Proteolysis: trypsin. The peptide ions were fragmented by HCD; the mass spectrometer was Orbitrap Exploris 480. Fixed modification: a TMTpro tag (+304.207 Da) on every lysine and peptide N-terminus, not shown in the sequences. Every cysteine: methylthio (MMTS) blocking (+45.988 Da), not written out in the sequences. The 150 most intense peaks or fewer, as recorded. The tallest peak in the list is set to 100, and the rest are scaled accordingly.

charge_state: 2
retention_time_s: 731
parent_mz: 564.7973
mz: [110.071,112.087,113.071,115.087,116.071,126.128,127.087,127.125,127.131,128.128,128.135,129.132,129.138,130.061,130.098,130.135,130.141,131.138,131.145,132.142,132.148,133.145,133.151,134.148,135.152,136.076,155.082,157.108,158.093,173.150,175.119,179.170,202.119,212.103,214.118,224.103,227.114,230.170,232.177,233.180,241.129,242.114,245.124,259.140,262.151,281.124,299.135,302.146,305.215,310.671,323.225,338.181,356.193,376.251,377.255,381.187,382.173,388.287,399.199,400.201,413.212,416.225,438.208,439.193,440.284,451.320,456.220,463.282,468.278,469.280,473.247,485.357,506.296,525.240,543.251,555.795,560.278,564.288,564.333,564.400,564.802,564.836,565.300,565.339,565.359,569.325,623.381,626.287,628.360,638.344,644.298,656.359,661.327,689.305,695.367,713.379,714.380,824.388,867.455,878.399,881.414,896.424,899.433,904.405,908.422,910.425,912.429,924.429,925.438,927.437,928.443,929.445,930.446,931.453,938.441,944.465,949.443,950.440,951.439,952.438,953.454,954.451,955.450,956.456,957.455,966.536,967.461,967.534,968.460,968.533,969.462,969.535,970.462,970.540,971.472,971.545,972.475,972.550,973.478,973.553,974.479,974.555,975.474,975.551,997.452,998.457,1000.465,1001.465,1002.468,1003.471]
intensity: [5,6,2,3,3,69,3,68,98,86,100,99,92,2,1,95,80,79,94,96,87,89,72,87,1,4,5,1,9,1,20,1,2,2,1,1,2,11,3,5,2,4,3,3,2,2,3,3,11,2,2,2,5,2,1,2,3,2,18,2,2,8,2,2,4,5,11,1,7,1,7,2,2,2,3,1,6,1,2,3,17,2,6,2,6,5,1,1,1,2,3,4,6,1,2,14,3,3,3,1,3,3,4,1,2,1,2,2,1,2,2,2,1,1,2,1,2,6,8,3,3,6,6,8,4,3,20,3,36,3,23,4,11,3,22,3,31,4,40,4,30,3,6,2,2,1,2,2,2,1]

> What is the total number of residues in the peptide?
Peptide length = 8 residues.

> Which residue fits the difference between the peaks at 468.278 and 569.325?
Gap 101.047: threonine (T), residue mass 101.048.

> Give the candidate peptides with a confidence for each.
YTSGPGSR
Confidence in the match: 99%
Competing matches: nothing close

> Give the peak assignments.
175.119 is y1 | 262.151 is y2 | 416.225 is y4 | 473.247 is y5 | 560.278 is y6 | 661.327 is y7 | 468.278 is b1 | 569.325 is b2 | 656.359 is b3 | 713.379 is b4 | 867.455 is b6 | 157.108 is y1-H2O | 158.093 is y1-NH3 | 245.124 is y2-NH3 | 302.146 is y3-NH3 | 399.199 is y4-NH3 | 456.220 is y5-NH3 | 543.251 is y6-NH3 | 644.298 is y7-NH3 | 638.344 is b3-H2O | 695.367 is b4-H2O | 440.284 is a1 | 628.360 is a3 | 555.795 is parent-H2O^2 | 564.802 is parent^2 | 212.103 is internal GPG | 224.103 is internal SGP-H2O | 242.114 is internal SGP | 299.135 is internal SGPG | 112.087 is imm(R-NH3) | 136.076 is imm(Y) | 305.215 is tag ion | 126.128 is tag reporter | 127.125 is tag reporter | 127.131 is tag reporter | 128.128 is tag reporter | 128.135 is tag reporter | 129.132 is tag reporter | 129.138 is tag reporter | 130.135 is tag reporter | 130.141 is tag reporter | 131.138 is tag reporter | 131.145 is tag reporter | 132.142 is tag reporter | 132.148 is tag reporter | 133.145 is tag reporter | 133.151 is tag reporter | 134.148 is tag reporter | 135.152 is tag reporter | 400.201 is y4-NH3 13C | 469.280 is b1 13C | 565.300 is parent^2 13C | 714.380 is b4 13C